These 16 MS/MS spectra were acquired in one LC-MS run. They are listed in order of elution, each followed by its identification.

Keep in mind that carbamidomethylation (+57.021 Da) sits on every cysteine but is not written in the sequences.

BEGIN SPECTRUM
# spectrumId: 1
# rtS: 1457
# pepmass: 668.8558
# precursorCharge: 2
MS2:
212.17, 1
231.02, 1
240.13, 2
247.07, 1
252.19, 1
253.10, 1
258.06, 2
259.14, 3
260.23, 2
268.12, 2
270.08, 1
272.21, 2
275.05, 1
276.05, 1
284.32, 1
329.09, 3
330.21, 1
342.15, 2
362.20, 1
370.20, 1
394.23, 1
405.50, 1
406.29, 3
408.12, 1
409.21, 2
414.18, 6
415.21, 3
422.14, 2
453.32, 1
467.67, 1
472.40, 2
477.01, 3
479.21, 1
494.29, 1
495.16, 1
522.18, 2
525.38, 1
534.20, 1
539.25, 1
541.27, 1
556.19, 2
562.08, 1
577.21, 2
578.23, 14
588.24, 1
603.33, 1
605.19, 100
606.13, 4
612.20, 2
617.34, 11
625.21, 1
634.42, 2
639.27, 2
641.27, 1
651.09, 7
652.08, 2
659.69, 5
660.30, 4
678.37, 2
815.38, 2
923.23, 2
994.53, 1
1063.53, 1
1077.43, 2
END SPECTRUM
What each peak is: 414.18: y4, 678.37: y6, 815.38: y7, 477.01: y8^2+, 522.18: b5, 923.23: b8, 659.69: parent-H2O^2+
Best hit: IGVDHHTYPGLK (0.90)
Explained intensity: 10%; Backbone bonds with an ion: 4 of 11; Neutral mass: 1335.697 Da

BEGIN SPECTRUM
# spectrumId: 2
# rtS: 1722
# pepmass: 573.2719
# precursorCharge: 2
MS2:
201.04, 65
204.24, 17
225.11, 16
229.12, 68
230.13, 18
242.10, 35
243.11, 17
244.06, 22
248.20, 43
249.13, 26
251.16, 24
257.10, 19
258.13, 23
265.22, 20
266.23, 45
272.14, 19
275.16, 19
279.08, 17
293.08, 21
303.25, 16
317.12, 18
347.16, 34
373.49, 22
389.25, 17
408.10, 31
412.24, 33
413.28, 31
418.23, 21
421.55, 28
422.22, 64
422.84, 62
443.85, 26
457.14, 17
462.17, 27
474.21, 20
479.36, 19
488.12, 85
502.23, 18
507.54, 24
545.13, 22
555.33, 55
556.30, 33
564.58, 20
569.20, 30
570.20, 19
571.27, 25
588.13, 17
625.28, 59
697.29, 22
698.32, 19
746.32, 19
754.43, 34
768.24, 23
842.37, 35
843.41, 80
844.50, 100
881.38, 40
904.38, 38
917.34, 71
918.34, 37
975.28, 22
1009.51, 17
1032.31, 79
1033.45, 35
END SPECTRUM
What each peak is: 248.20: y2, 347.16: y3, 462.17: y4, 625.28: y5, 754.43: y6, 917.34: y7, 1032.31: y8, 229.12: b2, 201.04: a2, 918.34: y7 iso1, 1033.45: y8 iso1
Best hit: IDYEYDVTK (0.99)
Explained intensity: 26%; Backbone bonds with an ion: 7 of 8; Neutral mass: 1144.529 Da

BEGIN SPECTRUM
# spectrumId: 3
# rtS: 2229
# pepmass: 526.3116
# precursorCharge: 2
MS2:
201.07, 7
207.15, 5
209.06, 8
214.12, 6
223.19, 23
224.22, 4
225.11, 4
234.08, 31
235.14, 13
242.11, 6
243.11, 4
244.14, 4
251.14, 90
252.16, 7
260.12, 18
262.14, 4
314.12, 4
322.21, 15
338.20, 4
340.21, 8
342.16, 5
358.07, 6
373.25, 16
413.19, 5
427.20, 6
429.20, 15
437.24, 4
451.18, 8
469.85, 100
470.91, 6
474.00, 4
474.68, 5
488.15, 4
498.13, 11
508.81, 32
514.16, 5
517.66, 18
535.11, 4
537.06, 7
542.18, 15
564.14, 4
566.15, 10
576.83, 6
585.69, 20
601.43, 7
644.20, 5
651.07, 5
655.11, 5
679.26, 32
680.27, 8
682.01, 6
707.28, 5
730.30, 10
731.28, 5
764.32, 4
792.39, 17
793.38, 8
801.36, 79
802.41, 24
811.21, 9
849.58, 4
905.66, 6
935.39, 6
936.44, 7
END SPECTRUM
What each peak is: 260.12: y2, 373.25: y3, 601.43: y5, 730.30: y6, 801.36: y7, 469.85: y8^2+, 251.14: b2, 322.21: b3, 451.18: b4, 679.26: b6, 792.39: b7, 242.11: y2-H2O, 223.19: a2, 680.27: b6 iso1, 731.28: y6 iso1, 793.38: b7 iso1, 802.41: y7 iso1
Best hit: LHAELDILK (0.99)
Explained intensity: 56%; Backbone bonds with an ion: 6 of 8; Neutral mass: 1050.609 Da

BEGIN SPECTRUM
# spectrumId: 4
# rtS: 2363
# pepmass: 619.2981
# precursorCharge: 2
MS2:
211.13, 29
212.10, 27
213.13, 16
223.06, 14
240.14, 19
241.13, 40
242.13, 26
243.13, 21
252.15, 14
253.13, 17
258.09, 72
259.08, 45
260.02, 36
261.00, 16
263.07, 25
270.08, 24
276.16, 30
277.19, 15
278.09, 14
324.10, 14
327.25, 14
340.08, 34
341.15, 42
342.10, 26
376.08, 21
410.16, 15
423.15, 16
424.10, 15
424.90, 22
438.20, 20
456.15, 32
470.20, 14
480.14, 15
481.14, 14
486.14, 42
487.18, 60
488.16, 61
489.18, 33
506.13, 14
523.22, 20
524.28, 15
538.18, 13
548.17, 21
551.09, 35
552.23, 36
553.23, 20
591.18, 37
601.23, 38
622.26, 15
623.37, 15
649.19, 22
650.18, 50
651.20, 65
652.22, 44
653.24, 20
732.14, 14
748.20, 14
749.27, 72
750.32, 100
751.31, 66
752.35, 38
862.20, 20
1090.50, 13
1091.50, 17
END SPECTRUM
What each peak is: 506.13: y4, 749.27: y6, 862.20: y7, 1090.50: y9, 263.07: b2, 376.08: b3, 1091.50: b9, 488.16: y4-H2O or y8^2+
Best hit: FDLLQDNNMK (0.90)
Explained intensity: 13%; Backbone bonds with an ion: 6 of 9; Neutral mass: 1236.582 Da

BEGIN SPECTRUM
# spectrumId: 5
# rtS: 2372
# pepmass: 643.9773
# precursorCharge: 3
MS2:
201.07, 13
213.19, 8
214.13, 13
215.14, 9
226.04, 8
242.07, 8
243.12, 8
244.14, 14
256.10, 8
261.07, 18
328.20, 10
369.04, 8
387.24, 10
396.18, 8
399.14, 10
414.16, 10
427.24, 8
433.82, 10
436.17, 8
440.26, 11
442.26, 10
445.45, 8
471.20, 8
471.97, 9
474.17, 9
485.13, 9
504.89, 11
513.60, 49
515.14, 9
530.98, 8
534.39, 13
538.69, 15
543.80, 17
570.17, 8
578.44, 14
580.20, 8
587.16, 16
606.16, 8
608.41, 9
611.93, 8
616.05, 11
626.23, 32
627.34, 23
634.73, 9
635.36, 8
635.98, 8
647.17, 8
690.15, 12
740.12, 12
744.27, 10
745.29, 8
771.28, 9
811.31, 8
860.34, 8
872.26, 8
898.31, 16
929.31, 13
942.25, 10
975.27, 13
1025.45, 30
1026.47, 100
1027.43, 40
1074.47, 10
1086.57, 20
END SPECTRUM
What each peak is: 811.31: y7, 898.31: y8, 515.14: y9^2+, 242.07: b2, 635.36: y5-H2O, 214.13: a2
Best hit: QIPQTSVFMSASNNSYR (0.90)
Explained intensity: 7%; Backbone bonds with an ion: 4 of 16; Neutral mass: 1928.910 Da

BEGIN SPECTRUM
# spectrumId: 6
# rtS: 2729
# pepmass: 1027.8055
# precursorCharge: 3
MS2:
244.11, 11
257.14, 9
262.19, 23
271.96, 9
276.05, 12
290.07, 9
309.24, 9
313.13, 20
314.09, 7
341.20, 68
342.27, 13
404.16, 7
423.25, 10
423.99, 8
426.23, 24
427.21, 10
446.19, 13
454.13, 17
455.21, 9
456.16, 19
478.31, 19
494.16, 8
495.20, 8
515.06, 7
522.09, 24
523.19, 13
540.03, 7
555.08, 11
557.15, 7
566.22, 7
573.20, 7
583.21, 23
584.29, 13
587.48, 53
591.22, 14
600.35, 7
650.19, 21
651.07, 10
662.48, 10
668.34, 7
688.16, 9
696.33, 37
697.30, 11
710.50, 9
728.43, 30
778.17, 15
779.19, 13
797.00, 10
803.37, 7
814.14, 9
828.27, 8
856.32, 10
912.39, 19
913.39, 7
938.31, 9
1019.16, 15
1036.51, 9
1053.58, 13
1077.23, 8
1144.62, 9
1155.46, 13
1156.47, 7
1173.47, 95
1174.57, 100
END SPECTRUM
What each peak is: 262.19: y2, 478.31: y4, 591.22: y5, 856.32: y7, 1173.47: y10, 587.48: y10^2+, 814.14: y14^2+, 309.24: b3, 423.25: b4, 522.09: b5, 650.19: b6, 778.17: b8, 938.31: b9, 244.11: y2-H2O, 573.20: y5-H2O, 1155.46: y10-H2O, 494.16: a5, 728.43: y6 or b14^2+, 651.07: b6 iso1
Best hit: GHNNVQGACDMGTLPGWLPGYQHITDDK (0.99)
Explained intensity: 37%; Backbone bonds with an ion: 12 of 27; Neutral mass: 3080.395 Da

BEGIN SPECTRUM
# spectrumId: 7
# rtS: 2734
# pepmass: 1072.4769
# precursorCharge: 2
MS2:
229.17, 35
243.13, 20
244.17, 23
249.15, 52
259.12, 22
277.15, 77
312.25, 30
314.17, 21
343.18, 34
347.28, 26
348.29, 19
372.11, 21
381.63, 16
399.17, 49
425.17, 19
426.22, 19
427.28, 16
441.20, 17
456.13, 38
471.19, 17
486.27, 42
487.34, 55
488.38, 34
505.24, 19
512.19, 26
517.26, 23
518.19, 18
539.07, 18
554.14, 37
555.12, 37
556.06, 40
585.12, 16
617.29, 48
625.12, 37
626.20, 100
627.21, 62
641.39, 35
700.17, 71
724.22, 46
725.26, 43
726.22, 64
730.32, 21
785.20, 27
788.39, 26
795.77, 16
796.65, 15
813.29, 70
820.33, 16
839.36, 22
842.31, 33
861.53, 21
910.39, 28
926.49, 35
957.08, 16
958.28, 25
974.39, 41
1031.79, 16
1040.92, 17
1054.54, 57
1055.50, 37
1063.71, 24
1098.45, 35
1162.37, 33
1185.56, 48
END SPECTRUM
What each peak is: 312.25: y2, 399.17: y3, 512.19: y4, 641.39: y5, 788.39: y6, 974.39: y8, 1162.37: y10, 820.33: y14^2+, 277.15: b2, 505.24: b4, 259.12: b2-H2O, 372.11: b3-H2O, 249.15: a2, 1063.71: parent-H2O^2+
Best hit: EFIDFNESGMSVM(+15.99)ELSHR (0.95); alternatively EFIDFNESGM(+15.99)SVMELSHR (0.05)
Same sequence; the site is what is uncertain.
Explained intensity: 22%; Backbone bonds with an ion: 9 of 17; Neutral mass: 2142.939 Da

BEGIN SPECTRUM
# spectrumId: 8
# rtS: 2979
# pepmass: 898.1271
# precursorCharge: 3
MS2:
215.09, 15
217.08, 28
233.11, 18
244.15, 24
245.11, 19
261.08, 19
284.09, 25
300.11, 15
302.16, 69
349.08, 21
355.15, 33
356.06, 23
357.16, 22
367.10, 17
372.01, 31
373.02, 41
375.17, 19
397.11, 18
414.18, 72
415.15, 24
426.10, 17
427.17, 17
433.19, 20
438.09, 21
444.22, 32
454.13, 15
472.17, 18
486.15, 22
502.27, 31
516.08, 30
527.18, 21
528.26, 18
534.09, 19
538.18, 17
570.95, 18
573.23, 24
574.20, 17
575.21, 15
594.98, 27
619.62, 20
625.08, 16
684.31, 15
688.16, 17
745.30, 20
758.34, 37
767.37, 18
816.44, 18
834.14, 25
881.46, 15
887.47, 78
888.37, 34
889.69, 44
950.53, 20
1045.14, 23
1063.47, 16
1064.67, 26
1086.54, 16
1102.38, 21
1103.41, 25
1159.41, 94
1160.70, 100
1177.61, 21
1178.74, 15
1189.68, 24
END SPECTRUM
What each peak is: 414.18: y4, 527.18: y5, 758.34: y7, 1102.38: y11, 1159.41: y12, 745.30: b7, 373.02: b7^2+, 816.44: b8, 594.98: b12^2+, 767.37: b15^2+, 300.11: y3-NH3, 233.11: b2-H2O, 433.19: b4-NH3, 444.22: b9^2+ or y8^2+, 887.47: y8 or b9, 415.15: y4 iso1
Best hit: YSAKPVVAAPFGMTLGGGTEACLPAAR (0.90)
Explained intensity: 33%; Backbone bonds with an ion: 8 of 26; Neutral mass: 2691.359 Da

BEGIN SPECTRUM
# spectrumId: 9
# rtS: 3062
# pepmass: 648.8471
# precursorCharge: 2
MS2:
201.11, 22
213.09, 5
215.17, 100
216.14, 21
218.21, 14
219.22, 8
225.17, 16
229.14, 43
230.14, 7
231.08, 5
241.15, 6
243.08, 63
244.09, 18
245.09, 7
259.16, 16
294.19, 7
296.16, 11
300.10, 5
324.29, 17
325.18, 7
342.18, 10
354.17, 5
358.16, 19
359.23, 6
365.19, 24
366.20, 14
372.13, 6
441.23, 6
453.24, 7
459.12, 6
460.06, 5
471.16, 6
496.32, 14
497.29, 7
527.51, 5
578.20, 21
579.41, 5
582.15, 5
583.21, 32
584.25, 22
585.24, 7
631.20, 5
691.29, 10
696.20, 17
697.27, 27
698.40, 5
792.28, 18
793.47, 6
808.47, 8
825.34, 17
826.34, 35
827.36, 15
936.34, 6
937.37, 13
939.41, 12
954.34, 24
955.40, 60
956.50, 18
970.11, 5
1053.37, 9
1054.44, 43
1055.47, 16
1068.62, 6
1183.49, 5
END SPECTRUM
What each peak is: 294.19: y2, 578.20: y5, 691.29: y6, 792.28: y7, 939.41: y8, 1068.62: y9, 1183.49: y10, 229.14: b2, 358.16: b3, 583.21: y10-H2O^2+, 201.11: a2, 359.23: b3 iso1, 793.47: y7 iso1
Best hit: LDEFTIGQVFK (0.99)
Explained intensity: 20%; Backbone bonds with an ion: 7 of 10; Neutral mass: 1295.680 Da

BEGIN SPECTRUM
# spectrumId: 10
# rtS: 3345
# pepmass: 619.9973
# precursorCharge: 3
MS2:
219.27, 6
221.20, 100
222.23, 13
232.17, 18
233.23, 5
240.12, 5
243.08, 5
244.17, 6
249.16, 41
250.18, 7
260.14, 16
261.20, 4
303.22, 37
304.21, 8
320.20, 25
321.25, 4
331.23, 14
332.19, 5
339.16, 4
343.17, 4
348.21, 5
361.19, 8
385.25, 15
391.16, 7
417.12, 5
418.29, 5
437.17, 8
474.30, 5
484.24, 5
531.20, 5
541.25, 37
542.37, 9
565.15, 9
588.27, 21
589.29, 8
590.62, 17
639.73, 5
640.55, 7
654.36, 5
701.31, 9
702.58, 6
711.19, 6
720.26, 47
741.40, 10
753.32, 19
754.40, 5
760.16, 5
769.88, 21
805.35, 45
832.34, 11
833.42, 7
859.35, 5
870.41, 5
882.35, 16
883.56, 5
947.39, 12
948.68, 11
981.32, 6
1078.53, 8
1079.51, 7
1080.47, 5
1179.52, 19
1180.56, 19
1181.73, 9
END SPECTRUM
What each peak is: 385.25: y3, 484.24: y4, 541.25: y5, 654.36: y6, 741.40: y7, 870.41: y8, 244.17: b3, 391.16: b4, 1179.52: y10-NH3, 542.37: y5 iso1
Best hit: TAAFIASYYESLGVPIR (0.90)
Explained intensity: 14%; Backbone bonds with an ion: 8 of 16; Neutral mass: 1856.970 Da

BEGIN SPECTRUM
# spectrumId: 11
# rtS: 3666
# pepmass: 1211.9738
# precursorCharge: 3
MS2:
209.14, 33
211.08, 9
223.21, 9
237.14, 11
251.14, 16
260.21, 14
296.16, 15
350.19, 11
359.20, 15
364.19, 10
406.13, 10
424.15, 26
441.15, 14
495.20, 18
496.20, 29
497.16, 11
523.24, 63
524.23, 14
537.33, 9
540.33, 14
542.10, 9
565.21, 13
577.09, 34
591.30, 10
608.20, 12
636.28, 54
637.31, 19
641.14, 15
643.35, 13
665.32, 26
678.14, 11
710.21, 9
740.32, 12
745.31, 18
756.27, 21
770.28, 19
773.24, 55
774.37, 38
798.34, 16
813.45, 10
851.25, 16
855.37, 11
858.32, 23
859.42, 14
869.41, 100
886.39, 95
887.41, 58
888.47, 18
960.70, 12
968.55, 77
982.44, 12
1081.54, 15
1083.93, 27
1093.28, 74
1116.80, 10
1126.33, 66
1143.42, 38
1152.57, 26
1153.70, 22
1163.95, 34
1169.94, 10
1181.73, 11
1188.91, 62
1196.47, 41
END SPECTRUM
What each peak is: 260.21: y2, 359.20: y3, 496.20: y4, 643.35: y5, 813.45: y7, 537.33: y9^2+, 209.14: b2, 296.16: b3, 424.15: b4, 523.24: b5, 636.28: b6, 773.24: b7, 886.39: b8, 406.13: b4-H2O, 869.41: b8-NH3, 495.20: a5, 745.31: a7, 756.27: y6 or b7-NH3, 497.16: y4 iso1, 524.23: b5 iso1, 637.31: b6 iso1, 887.41: b8 iso1
Best hit: AHSQVLHLPLYPSFTLEEQDRVMEGLFHVIK (0.99)
Explained intensity: 43%; Backbone bonds with an ion: 13 of 30; Neutral mass: 3632.900 Da

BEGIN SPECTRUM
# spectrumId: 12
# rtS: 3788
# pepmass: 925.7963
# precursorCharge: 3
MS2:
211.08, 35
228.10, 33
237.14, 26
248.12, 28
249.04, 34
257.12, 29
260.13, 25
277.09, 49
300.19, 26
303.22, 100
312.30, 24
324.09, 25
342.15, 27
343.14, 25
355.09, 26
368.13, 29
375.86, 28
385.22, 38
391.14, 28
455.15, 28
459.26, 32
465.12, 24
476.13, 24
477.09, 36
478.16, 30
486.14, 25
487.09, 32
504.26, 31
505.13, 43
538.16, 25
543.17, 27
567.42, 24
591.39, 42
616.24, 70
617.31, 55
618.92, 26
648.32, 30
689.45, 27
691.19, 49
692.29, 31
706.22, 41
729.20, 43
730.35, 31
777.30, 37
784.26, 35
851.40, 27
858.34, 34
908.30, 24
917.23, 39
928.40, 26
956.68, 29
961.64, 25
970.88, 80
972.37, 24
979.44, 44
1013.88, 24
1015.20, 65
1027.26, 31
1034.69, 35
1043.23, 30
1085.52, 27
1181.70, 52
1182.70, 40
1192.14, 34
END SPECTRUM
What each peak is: 303.22: y2, 260.13: y4^2+, 616.24: y5, 729.20: y6, 858.34: y7, 486.14: y8^2+, 1181.70: y10, 591.39: y10^2+, 648.32: y11^2+, 777.30: y14^2+, 851.40: y15^2+, 979.44: y17^2+, 1043.23: y18^2+, 342.15: b3, 505.13: b4, 691.19: b5, 538.16: b8^2+, 324.09: b3-H2O, 1182.70: y10 iso1
Best hit: (-17.03)-QETYWQQQFSGDLPILELPTDKR (0.99)
Explained intensity: 35%; Backbone bonds with an ion: 14 of 22; Neutral mass: 2774.367 Da

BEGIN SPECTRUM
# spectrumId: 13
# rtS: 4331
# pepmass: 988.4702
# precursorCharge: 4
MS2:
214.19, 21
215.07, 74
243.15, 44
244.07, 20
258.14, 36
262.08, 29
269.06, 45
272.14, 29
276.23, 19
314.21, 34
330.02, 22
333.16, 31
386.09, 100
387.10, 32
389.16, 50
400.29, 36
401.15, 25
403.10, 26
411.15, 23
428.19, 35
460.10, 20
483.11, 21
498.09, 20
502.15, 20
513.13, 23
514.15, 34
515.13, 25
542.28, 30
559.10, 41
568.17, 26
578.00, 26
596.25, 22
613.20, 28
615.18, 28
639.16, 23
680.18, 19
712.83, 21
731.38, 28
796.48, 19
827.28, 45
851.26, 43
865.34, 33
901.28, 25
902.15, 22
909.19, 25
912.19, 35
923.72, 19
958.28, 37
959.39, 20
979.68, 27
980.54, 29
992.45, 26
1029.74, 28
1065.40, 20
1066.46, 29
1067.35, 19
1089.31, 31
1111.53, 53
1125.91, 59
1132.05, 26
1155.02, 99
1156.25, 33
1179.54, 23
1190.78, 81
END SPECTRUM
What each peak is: 276.23: y2, 389.16: y3, 502.15: y4, 1029.74: y17^2+, 1155.02: y19^2+, 215.07: b2, 314.21: b3, 428.19: b4, 559.10: b5, 827.28: b8, 958.28: b9, 411.15: b4-NH3, 542.28: b5-NH3, 639.16: b6-NH3, 959.39: b9 iso1
Best hit: TLVNMPGNMLTATDLASYAEELAAKYDFECEILEK (0.90)
Explained intensity: 28%; Backbone bonds with an ion: 11 of 34; Neutral mass: 3949.852 Da

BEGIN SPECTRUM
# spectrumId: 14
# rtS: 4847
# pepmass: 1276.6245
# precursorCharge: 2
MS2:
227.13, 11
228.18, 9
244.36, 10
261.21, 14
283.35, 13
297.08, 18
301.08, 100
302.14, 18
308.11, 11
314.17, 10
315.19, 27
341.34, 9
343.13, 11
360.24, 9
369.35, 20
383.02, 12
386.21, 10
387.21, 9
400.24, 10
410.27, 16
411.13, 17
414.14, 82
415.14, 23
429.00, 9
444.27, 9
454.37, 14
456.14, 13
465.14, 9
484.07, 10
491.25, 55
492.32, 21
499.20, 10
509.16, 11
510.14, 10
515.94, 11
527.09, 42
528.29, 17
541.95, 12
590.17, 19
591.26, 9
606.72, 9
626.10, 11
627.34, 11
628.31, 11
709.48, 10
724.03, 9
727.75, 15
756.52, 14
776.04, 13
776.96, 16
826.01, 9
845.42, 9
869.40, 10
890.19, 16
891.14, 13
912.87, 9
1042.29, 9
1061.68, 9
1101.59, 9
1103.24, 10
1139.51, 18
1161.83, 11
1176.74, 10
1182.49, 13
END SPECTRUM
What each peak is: 261.21: y2, 491.25: y4, 590.17: y5, 301.08: b3, 414.14: b4, 527.09: b5, 869.40: b8, 509.16: b5-H2O, 386.21: a4, 499.20: a5, 756.52: b7 or y12^2+, 415.14: b4 iso1, 492.32: y4 iso1, 591.26: y5 iso1
Best hit: DGQLIQTIDGLMETFNWVTENK (0.90)
Explained intensity: 41%; Backbone bonds with an ion: 7 of 21; Neutral mass: 2551.234 Da

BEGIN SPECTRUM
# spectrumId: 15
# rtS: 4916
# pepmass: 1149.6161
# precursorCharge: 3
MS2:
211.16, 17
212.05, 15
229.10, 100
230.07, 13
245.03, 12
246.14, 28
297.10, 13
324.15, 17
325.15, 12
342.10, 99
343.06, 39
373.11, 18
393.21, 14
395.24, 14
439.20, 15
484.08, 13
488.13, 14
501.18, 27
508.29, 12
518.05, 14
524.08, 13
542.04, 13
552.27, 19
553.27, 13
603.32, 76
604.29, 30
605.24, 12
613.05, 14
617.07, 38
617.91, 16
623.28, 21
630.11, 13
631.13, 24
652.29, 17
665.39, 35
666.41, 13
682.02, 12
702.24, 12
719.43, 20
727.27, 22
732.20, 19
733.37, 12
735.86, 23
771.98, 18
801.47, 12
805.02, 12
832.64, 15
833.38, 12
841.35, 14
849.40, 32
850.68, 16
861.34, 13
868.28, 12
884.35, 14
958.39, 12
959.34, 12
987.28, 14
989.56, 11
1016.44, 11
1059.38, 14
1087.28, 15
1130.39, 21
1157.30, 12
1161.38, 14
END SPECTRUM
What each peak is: 246.14: y2, 393.21: y3, 603.32: y5, 617.07: y10^2+, 652.29: y11^2+, 989.56: y17^2+, 229.10: b2, 342.10: b3, 439.20: b4, 552.27: b5, 665.39: b6, 849.40: b8, 1016.44: b19^2+, 324.15: b3-H2O, 841.35: b16-H2O^2+, 604.29: y5 iso1, 666.41: b6 iso1
Best hit: NNLPIIALDFASAEETLAFLAPFQQEPLFVK (0.90)
Explained intensity: 44%; Backbone bonds with an ion: 13 of 30; Neutral mass: 3445.826 Da

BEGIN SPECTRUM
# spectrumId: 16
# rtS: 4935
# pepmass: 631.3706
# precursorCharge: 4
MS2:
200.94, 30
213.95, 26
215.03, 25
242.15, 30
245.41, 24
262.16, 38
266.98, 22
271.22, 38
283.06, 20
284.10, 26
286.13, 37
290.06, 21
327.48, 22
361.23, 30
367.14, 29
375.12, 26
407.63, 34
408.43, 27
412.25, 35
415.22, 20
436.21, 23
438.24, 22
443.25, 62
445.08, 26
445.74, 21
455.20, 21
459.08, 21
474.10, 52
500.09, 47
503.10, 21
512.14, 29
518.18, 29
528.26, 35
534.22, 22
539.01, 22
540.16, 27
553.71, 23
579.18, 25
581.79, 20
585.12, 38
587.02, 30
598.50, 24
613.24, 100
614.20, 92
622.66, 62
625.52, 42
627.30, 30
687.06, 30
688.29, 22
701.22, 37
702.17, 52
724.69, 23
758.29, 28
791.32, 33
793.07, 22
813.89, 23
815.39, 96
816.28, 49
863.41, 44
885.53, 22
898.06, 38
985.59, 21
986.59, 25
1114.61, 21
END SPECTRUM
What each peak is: 262.16: y2, 361.23: y3, 474.10: y4, 758.29: y7, 815.39: y8, 985.59: y10, 375.12: b3, 701.22: b7, 885.53: b9, 613.24: b13^2+, 816.28: y8 iso1
Best hit: M(+15.99)NLIAAAIAIGLGALGAGIGNGLIVSR (0.90)
Explained intensity: 24%; Backbone bonds with an ion: 10 of 26; Neutral mass: 2521.453 Da

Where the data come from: Species sampled: Bacillus subtilis subsp. subtilis NCIB 3610 = ATCC 6051 = DSM 10. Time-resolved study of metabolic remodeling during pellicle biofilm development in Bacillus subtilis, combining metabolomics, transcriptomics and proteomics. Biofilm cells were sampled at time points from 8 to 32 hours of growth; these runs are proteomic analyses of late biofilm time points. The sample: strain: NCIB 3610; material: pellicle biofilm cells; time: 28 h. Proteins were subjected to digestion with trypsin. The technique used to fragment the peptides was HCD. Low-resolution MS/MS; allow 0.5 m/z on fragment masses.